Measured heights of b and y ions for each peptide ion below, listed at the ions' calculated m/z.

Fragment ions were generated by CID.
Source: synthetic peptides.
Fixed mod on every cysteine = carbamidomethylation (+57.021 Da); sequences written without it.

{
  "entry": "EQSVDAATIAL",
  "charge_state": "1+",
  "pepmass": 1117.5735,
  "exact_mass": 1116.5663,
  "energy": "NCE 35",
  "Mz": [559.236,630.273,674.372,701.310,802.358,915.442,986.479],
  "i": [3,3,1,10,12,100,30],
  "annotation": ["b5","b6","y7","b7","b8","b9","b10"]
}

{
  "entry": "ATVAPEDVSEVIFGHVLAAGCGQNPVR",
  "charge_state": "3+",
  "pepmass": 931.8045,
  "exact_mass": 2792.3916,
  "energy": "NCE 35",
  "Mz": [343.198,670.363,791.899,830.394,848.441,887.415,897.975,958.452,1006.013,1029.489,1055.547,1113.060,1142.573,1177.582,1212.087,1226.108,1261.626,1311.161],
  "i": [3,1,1,1,1,4,2,2,3,2,2,3,2,2,2,100,18,8],
  "annotation": ["b4","y6","y15^2","y7","y16^2","y8","y17^2","y9","y19^2","y10","y20^2","y21^2","y11","y22^2","b24^2","y23^2","y24^2","y25^2"]
}

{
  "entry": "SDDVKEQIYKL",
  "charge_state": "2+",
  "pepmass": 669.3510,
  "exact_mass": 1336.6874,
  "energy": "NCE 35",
  "Mz": [203.066,260.197,318.093,417.162,423.260,461.274,510.808,536.344,539.756,545.257,568.322,603.804,625.835,674.299,793.445,802.358,915.442,921.540,1020.609,1078.505,1135.636,1206.600],
  "i": [4,20,31,12,23,8,57,12,3,6,45,19,8,4,33,16,61,45,12,100,4,3],
  "annotation": ["b2","y2","b3","b4","y3","y7^2","y8^2","y4","b9^2","b5","y9^2","b10^2","y10^2","b6","y6","b7","b8","y7","y8","b9","y9","b10"]
}

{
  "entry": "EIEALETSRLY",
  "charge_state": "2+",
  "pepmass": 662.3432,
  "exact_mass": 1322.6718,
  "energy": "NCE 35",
  "Mz": [243.134,295.165,372.177,443.214,451.266,515.264,538.298,541.280,556.298,571.806,597.822,639.346,685.340,768.389,786.388,873.420,881.473,952.510,1029.521,1081.552,1142.605],
  "i": [4,33,4,8,19,100,35,2,15,70,1,35,7,48,6,4,13,10,73,9,39],
  "annotation": ["b2","y2","b3","b4","y3","b9^2","y4","y9^2","b5","b10^2","y10^2","y5","b6","y6","b7","b8","y7","y8","b9","y9","b10"]
}

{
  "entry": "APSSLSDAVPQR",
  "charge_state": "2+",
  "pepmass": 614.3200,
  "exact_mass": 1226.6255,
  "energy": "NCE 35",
  "Mz": [175.119,256.129,343.161,400.230,443.243,456.245,499.299,530.275,543.277,570.336,578.801,658.304,685.363,729.341,772.395,828.410,885.479,972.511,1053.521,1059.543],
  "i": [1,2,2,100,8,10,14,1,4,14,17,8,12,16,46,43,7,6,3,9],
  "annotation": ["y1","b3","b4","y3","y8^2","b5","y4","y10^2","b6","y5","y11^2","b7","y6","b8","y7","b9","y8","y9","b11","y10"]
}

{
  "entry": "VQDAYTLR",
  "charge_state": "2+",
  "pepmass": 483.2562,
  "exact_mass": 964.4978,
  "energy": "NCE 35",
  "Mz": [228.134,288.203,343.161,389.251,414.198,433.722,552.314,577.262,623.351,738.378,866.437],
  "i": [25,2,8,8,5,11,13,2,12,100,3],
  "annotation": ["b2","y2","b3","y3","b4","y7^2","y4","b5","y5","y6","y7"]
}

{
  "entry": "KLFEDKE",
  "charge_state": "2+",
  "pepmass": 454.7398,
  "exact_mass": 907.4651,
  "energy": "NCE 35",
  "Mz": [148.060,242.186,276.155,381.213,389.255,390.692,391.182,518.297,520.225,633.324,667.293,761.419,780.377],
  "i": [18,14,28,15,20,35,43,22,22,51,97,51,100],
  "annotation": ["y1","b2","y2","b6^2","b3","y6^2","y3","b4","y4","b5","y5","b6","y6"]
}

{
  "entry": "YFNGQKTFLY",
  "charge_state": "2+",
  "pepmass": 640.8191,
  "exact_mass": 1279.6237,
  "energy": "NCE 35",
  "Mz": [182.081,295.165,311.139,336.192,420.206,425.182,428.732,442.234,482.203,485.753,493.740,543.281,550.282,559.287,610.262,671.376,738.357,799.435,839.405,856.456,970.499,986.473,1099.557,1117.568],
  "i": [9,36,24,1,3,13,3,6,4,10,9,6,55,12,38,21,12,9,18,30,81,66,100,4],
  "annotation": ["y1","y2","b2","y5^2","b7^2","b3","y7^2","y3","b4","y8^2","b8^2","y4","b9^2","y9^2","b5","y5","b6","y6","b7","y7","y8","b8","b9","y9"]
}

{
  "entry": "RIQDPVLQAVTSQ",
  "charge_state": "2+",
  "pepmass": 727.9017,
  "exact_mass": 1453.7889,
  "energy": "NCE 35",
  "Mz": [234.108,270.192,335.156,398.251,411.745,434.225,475.775,505.262,511.293,513.278,560.827,610.331,611.351,633.320,654.867,709.399,746.404,822.483,845.473,942.525,950.542,1021.579,1057.552,1120.647,1185.611,1221.695,1308.727],
  "i": [13,2,28,10,2,12,5,21,24,20,37,4,52,32,14,79,16,32,1,13,40,29,5,100,1,33,16],
  "annotation": ["y2","b2","y3","b3","b7^2","y4","b8^2","y5","b9^2","b4","b10^2","b5","b11^2","y6","b12^2","b6","y7","b7","y8","y9","b8","b9","y10","b10","y11","b11","b12"]
}

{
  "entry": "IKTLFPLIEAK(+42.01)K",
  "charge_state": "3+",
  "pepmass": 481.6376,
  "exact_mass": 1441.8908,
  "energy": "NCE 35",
  "Mz": [147.113,242.186,259.153,302.197,315.695,317.218,343.234,350.723,372.237,388.255,407.265,420.763,456.318,463.807,494.297,517.298,528.329,563.847,601.363,603.386,630.382,648.900,665.411,700.439,743.466,813.523,840.519,926.607],
  "i": [2,3,3,3,43,5,1,23,1,30,69,66,8,88,29,100,17,2,13,37,88,6,8,6,11,34,5,5],
  "annotation": ["y1","b2","y4^2","b5^2","y5^2","y2","b3","b6^2","y6^2","y3","b7^2","y7^2","b4","b8^2","y8^2","y4","b9^2","b10^2","y10^2","b5","y5","b11^2","y11^2","b6","y6","b7","y7","b8"]
}

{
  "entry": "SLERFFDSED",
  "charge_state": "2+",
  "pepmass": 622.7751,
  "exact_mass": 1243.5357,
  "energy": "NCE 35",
  "Mz": [201.123,263.087,317.171,330.166,350.119,390.706,448.219,465.146,486.267,491.735,522.717,556.256,579.259,612.215,633.336,759.283,780.404,895.431,915.384,982.463,1044.427,1111.505],
  "i": [2,12,1,3,16,2,7,28,20,11,3,100,23,16,16,12,55,43,9,19,12,8],
  "annotation": ["b2","y2","b5^2","b3","y3","b6^2","b7^2","y4","b4","b8^2","y8^2","b9^2","y9^2","y5","b5","y6","b6","b7","y7","b8","y8","b9"]
}

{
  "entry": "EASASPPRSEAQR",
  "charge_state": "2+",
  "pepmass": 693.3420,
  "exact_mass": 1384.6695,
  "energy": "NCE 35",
  "Mz": [288.119,303.178,374.215,470.752,503.257,514.268,549.786,590.289,593.302,606.286,628.821,796.395,843.443,883.427,940.496,1012.469,1083.506,1211.565],
  "i": [4,1,36,21,4,9,4,13,9,3,100,5,3,5,9,41,5,27],
  "annotation": ["b3","y2","y3","y8^2","y4","y9^2","y10^2","y5","y11^2","b12^2","y12^2","b8","y7","b9","y8","b10","b11","b12"]
}

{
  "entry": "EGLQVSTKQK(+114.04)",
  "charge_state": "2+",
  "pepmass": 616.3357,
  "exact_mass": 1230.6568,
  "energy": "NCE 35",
  "Mz": [187.071,261.156,300.155,389.214,402.732,428.214,466.762,486.261,517.309,523.304,527.282,551.814,705.389,715.362,804.457,843.457,932.516,971.516,1102.621],
  "i": [3,9,5,7,2,10,6,4,11,10,21,8,100,3,37,6,9,16,3],
  "annotation": ["b2","y1","b3","y2","y6^2","b4","y7^2","b9^2","y3","y8^2","b5","y9^2","y5","b7","y6","b8","y7","b9","y9"]
}

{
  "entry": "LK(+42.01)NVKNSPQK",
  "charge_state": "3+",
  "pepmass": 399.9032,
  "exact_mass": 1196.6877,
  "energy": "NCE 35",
  "Mz": [147.113,186.616,199.624,275.171,284.197,287.153,313.205,351.201,370.227,372.224,413.743,457.756,459.256,462.269,497.308,526.298,542.809,573.299,625.403,701.394,826.478],
  "i": [6,3,1,1,25,1,8,7,5,18,5,54,16,7,24,10,100,39,3,3,4],
  "annotation": ["y1","y3^2","b3^2","y2","b2","y5^2","b5^2","y6^2","b6^2","y3","b7^2","y8^2","y4","b8^2","b4","b9^2","y9^2","y5","b5","y6","b7"]
}